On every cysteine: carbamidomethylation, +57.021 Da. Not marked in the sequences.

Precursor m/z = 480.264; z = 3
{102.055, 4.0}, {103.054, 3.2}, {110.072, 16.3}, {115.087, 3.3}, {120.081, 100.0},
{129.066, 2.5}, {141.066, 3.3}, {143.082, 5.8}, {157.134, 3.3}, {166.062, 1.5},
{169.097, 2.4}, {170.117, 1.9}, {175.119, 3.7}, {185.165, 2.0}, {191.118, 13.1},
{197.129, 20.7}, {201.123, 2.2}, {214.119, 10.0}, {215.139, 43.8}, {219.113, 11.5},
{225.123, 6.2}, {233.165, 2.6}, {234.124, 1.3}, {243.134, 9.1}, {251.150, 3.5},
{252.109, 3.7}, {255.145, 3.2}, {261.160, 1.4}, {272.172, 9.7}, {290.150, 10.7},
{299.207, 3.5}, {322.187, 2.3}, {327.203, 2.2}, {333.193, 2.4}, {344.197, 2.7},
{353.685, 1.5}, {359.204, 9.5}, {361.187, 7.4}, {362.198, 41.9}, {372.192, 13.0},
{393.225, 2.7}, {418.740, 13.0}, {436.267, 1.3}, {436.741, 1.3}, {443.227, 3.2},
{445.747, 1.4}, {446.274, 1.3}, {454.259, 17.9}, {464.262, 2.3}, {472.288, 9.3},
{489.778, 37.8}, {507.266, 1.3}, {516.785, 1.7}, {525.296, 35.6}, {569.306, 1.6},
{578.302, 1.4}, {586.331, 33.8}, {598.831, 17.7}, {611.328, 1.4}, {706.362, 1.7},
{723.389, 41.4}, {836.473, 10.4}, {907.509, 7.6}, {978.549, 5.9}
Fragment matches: 102.055 (a1) | 110.072 (immonium H) | 115.087 (int AA-CO) | 120.081 (immonium F) | 143.082 (int AA) | 175.119 (y1) | 191.118 (int FA-CO) | 201.123 (int LS) | 214.119 (int AAA) | 215.139 (a2) | 219.113 (int FA) | 225.123 (b2-H2O) | 233.165 (int LF-CO) | 243.134 (b2) | 251.150 (int IH) | 252.109 (int HN) | 255.145 (y2-NH3) | 261.160 (int LF) | 272.172 (y2) | 290.150 (int FAA) | 322.187 (int AIH) | 327.203 (int AAAI) | 353.685 (y6-NH3++) | 359.204 (y3) | 361.187 (int FAAA) | 362.198 (y6++) | 372.192 (b3-H2O) | 393.225 (int AAIH) | 418.740 (y7++) | 443.227 (b4-H2O) | 445.747 (y8-NH3++) | 454.259 (y8++) | 472.288 (y4) | 489.778 (y9++) | 516.785 (y10-NH3++) | 525.296 (y10++) | 569.306 (y5-NH3) | 586.331 (y5) | 598.831 (y11++) | 706.362 (y6-NH3) | 723.389 (y6) | 836.473 (y7) | 907.509 (y8) | 978.549 (y9)
Top hit: ELFAAAIHNLSPR
Confidence: confident
Monoisotopic mass: 1437.7728 Da
Share of listed intensity explained: 91%
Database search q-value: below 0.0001
From protein: Nif-specific regulatory protein (nifA, A0ABX6EJ09)
Location: 256-268
Measured neutral mass: 1437.770 Da

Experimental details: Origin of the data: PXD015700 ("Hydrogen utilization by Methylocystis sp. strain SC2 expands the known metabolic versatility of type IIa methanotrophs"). Organism(s): Methylocystis hydrogenophila. Sample conditions: strain: SC2; material: cells. Proteins were digested with trypsin. The spectra were recorded on Q Exactive.